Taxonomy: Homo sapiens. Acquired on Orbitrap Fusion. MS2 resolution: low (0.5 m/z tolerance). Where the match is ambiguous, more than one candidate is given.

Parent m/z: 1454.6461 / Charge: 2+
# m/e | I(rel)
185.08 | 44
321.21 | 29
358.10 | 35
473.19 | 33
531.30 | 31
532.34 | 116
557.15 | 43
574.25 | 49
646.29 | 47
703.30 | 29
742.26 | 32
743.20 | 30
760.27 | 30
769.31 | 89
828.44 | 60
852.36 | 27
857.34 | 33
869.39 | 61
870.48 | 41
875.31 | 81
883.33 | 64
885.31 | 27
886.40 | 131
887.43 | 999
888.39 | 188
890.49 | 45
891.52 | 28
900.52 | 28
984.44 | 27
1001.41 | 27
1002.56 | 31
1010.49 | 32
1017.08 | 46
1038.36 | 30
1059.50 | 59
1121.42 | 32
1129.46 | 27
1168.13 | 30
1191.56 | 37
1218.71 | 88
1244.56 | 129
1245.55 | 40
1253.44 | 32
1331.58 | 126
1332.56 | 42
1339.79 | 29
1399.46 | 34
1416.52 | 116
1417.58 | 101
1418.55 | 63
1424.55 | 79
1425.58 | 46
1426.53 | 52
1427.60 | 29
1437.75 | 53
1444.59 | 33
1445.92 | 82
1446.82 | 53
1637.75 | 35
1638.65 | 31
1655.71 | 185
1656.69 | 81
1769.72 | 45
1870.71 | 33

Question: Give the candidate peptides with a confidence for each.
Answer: NDQDTWDYTNPNLSGQGDPGSNPNK(+8)R(+10)
Est. probability: 99%

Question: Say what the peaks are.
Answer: 185.08 [y1] | 321.21 [y2] | 532.34 [y4] | 646.29 [y5] | 887.43 [y8] | 1002.56 [y9] | 1059.50 [y10] | 1244.56 [y12] | 1331.58 [y13] | 1444.59 [y14] | 1655.71 [y16] | 828.44 [y16++] | 1769.72 [y17] | 885.31 [y17++] | 1168.13 [y21++] | 1218.71 [y22++] | 358.10 [b3] | 473.19 [b4] | 574.25 [b5] | 760.27 [b6] | 875.31 [b7] | 1038.36 [b8] | 1253.44 [b10] | 869.39 [y8-H2O] | 984.44 [y9-H2O] | 1637.75 [y16-H2O] | 557.15 [b5-NH3] | 742.26 [b6-H2O] | 857.34 [b7-H2O] | 1121.42 [b9-H2O] | 1010.49 [a8] | 1445.92 [parent-H2O++] | 888.39 [y8 M+1] | 1245.55 [y12 M+1] | 1638.65 [y16-H2O M+1] | 1656.69 [y16 M+1]

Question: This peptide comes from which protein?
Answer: Heterogeneous nuclear ribonucleoprotein L (HNRNPL, P14866), residues 278 to 303.

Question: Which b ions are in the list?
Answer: b3, b4, b5, b6, b7, b8 and b10.

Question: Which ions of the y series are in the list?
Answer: y1, y2, y4, y5, y8, y9, y10, y12, y13, y14, y16, y17, y21 and y22.

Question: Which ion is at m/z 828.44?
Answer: The signal at m/z 828.44 is annotated y16++: the last 16 residues (PNLSGQGDPGSNPNKR), charge 2+.